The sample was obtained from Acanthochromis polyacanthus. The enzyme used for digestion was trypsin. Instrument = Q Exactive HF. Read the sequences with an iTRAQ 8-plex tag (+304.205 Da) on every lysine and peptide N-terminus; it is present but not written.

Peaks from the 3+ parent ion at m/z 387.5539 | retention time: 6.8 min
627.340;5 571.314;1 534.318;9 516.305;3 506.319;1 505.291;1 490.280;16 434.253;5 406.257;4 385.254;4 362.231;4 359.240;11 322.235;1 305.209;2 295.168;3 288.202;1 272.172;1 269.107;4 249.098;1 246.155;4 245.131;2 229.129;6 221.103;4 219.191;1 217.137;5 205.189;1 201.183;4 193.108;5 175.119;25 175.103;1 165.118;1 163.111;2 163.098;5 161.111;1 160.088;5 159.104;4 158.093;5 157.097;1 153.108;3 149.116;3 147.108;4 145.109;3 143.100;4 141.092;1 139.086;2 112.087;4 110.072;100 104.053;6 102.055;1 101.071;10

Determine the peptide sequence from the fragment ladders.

The precursor, m/z 387.5539 with charge state 3+, has neutral mass 1159.640 Da.

y ladder (C-terminus first), start = water + proton (19.018):
y1 175.119: +156.101 = R
y2 246.155: +71.036 = A
y3 359.240: +113.085 = L/I
y4 490.280: +131.040 = M
y5 627.340: +137.060 = H
Whole peptide (MH+) minus the last y ion: 533.31 = a gap that could be Q + T, after taking off the terminal +304.21

Series: b; read from: N-terminus; start: a proton (1.007):
b1 406.257: +405.250 = T with the terminal +304.21
b2 534.318: +128.061 = Q

Record: peptide TQHMIAR, matched; mass 1159.644 Da, calculated. Caveat: nothing in these steps tells L from I.

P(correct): 0.99
Annotation: 101.071 imm. Q, 104.053 imm. M, 110.072 imm. H, 112.087 imm. R-NH3, 158.093 y1-NH3, 175.119 y1, 217.137 int. MI-CO, 229.129 y2-NH3, 245.131 int. MI, 246.155 y2, 269.107 int. HM, 359.240 y3, 406.257 b1, 490.280 y4, 506.319 a2, 516.305 b2-H2O, 534.318 b2, 627.340 y5